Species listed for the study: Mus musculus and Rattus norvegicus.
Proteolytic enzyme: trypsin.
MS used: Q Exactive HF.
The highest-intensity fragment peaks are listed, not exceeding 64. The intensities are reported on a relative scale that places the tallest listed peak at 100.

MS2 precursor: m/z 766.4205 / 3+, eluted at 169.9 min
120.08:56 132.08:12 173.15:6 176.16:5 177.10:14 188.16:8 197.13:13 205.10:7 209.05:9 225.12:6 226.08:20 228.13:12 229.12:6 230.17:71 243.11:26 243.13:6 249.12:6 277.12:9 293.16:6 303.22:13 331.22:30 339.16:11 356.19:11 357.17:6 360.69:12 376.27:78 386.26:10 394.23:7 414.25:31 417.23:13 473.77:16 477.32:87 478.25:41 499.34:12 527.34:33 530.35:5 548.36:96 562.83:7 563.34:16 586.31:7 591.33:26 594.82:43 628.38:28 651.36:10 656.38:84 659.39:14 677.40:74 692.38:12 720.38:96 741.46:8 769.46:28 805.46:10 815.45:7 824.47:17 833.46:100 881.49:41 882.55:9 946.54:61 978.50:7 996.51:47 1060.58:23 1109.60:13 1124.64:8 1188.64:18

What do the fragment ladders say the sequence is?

In neutral form, the 3+ precursor at m/z 766.4205 has a mass of 2296.240 Da.

y series, C-terminal end first, starting from the mass of water plus a proton (19.018):
y1 376.27: +357.25 = K(+229.16)
y2 477.32: +101.05 = T
y3 548.36: +71.04 = A
y4 677.40: +129.04 = E
y5 824.47: +147.07 = F
y6 881.49: +57.02 = G
y7 996.51: +115.02 = D
y8 1109.60: +113.09 = L/I
Subtract the last y ion from the whole peptide (MH+): 1187.65 = a stretch of undetermined residues

Series: b; read from: N-terminus; start: a proton (1.007):
b1 331.22: +330.21 = T with the terminal +229.16
b2 478.25: +147.03 = M(+15.99)
b3 591.33: +113.08 = L/I
b4 720.38: +129.05 = E
b5 833.46: +113.08 = L/I
b6 946.54: +113.08 = L/I
b7 1060.58: +114.04 = N
b8 1188.64: +128.06 = Q

The matched peptide is [TMT6plex]-TM[Oxidation]LELLNQLDGFEATK[TMT6plex], calculated mass 2296.239 Da. The ladders do not distinguish L from I.

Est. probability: 99%
Fragment matches: [(120.08, "imm. F"), (177.10, "internal GF-CO"), (205.10, "internal GF"), (225.12, "internal LE-H2O"), (228.13, "internal LN"), (229.12, "internal LD"), (230.17, "whole tag"), (243.11, "internal NQ"), (243.13, "internal LE"), (249.12, "internal FE-CO"), (277.12, "internal FE"), (303.22, "a1"), (331.22, "b1"), (356.19, "internal LNQ"), (357.17, "internal QLD"), (376.27, "y1"), (414.25, "b2-CH4SO"), (477.32, "y2"), (478.25, "b2"), (527.34, "b3-CH4SO"), (530.35, "y3-H2O"), (548.36, "y3"), (563.34, "a3"), (591.33, "b3"), (656.38, "b4-CH4SO"), (659.39, "y4-H2O"), (677.40, "y4"), (692.38, "a4"), (720.38, "b4"), (769.46, "b5-CH4SO"), (805.46, "a5"), (815.45, "b5-H2O"), (824.47, "y5"), (833.46, "b5"), (881.49, "y6"), (946.54, "b6"), (978.50, "y7-H2O"), (996.51, "y7"), (1060.58, "b7"), (1109.60, "y8"), (1124.64, "b8-CH4SO"), (1188.64, "b8")]